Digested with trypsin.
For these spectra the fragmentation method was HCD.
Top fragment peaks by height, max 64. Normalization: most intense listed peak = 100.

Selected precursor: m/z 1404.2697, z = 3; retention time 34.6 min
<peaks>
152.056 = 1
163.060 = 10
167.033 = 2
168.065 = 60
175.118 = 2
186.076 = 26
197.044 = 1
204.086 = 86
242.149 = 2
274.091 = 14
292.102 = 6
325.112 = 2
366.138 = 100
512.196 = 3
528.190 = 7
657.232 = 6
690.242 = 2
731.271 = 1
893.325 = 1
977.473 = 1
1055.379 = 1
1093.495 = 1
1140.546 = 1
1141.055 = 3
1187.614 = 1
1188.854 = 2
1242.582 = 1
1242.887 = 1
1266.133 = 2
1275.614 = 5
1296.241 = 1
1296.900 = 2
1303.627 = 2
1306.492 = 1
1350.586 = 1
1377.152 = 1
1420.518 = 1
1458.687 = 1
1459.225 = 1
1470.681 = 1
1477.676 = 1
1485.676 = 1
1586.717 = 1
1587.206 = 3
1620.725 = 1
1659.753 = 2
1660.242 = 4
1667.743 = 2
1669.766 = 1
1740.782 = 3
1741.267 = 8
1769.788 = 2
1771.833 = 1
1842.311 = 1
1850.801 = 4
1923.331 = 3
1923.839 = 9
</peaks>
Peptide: no confident match
Precursor neutral mass: 4209.787 Da